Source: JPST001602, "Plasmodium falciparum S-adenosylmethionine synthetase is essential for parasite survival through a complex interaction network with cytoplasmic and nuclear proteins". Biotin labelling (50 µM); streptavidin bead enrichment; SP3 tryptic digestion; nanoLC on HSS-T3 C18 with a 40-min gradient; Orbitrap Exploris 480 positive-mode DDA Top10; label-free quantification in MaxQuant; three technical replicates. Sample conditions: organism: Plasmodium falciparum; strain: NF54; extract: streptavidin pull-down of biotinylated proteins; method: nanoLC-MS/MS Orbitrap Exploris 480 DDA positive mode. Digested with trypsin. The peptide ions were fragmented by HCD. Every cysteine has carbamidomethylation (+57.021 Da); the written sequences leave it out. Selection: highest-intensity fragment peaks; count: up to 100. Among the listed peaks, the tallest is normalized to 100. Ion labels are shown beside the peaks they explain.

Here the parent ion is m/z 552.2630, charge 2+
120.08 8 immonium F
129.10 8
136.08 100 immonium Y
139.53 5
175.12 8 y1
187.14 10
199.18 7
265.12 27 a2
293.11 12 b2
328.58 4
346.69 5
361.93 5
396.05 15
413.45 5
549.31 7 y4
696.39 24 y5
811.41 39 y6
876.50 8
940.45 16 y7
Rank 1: YEDFNFIR
Confidence: 0.99
Competing matches: -
Modifications: none
Molecular formula: C52H70N12O15
Matched intensity: 77%
Bond coverage: 5 of 7
Measured neutral mass: 1102.511 Da